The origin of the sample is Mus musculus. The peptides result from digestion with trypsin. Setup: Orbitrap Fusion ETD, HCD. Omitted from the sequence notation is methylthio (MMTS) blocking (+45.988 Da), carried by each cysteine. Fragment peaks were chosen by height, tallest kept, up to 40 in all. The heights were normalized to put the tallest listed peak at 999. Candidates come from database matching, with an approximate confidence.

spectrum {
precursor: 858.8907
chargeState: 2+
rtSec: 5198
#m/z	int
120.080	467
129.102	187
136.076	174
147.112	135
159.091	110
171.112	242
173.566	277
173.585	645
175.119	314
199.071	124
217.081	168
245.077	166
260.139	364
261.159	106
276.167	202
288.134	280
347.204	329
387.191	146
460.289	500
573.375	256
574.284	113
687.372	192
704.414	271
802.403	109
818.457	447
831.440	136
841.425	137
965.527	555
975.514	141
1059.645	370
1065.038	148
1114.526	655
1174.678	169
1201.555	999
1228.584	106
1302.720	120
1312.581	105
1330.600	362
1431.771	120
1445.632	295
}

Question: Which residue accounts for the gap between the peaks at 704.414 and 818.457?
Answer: The step is 114.043; asparagine (N) has residue mass 114.043 and matches it.

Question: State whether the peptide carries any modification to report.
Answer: No reportable modification.

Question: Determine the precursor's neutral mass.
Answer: With 1.00728 as the proton mass, (m/z − 1.00728) × 2 = 1715.767 Da.

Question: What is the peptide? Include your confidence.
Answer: LGTDESCFNMILATR (0.99)

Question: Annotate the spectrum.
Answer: 120.08 (imm F), 171.11 (b2), 175.12 (y1), 199.07 (int(TD-H2O)), 217.08 (int(TD)), 245.08 (int(DE)), 276.17 (y2), 347.20 (y3), 387.19 (b4), 460.29 (y4), 573.38 (y5), 704.41 (y6), 818.46 (y7), 965.53 (y8), 1114.53 (y9), 1201.56 (y10), 1312.58 (y11-H2O), 1330.60 (y11), 1445.63 (y12)